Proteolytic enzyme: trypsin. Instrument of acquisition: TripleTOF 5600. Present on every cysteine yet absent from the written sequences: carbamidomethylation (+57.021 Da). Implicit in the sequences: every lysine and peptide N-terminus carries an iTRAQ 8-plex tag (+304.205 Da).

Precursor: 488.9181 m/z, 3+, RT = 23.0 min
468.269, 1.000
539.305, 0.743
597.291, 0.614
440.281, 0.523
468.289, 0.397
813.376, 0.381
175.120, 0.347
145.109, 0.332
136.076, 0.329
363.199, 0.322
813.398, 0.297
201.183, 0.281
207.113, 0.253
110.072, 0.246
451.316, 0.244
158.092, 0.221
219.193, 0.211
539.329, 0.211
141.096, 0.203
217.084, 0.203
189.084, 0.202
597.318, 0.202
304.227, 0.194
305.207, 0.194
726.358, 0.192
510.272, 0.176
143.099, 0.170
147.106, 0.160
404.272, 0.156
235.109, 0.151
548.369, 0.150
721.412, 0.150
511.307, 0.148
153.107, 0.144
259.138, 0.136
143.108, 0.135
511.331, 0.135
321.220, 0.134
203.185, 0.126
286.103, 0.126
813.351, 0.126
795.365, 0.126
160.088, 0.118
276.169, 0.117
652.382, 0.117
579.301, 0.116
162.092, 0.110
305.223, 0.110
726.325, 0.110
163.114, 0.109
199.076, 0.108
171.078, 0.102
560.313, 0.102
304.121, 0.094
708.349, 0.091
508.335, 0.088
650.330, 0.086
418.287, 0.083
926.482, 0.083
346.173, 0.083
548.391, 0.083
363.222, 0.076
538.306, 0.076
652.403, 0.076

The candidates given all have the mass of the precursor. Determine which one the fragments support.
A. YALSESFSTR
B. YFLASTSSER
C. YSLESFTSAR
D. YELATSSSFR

A, peptide YALSESFSTR.

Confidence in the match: 0.99
Fragment annotation: 136.076 = imm(Y), 158.092 = y1-NH3, 175.120 = y1, 207.113 = internal SF-CO, 217.084 = internal SE, 235.109 = internal SF, 259.138 = y2-NH3, 276.169 = y2, 346.173 = y3-NH3, 363.199 = y3, 440.281 = a1, 468.269 = b1, 510.272 = y4, 539.305 = b2, 597.291 = y5, 652.403 = b3, 721.412 = b4-H2O, 795.365 = y7-H2O, 813.376 = y7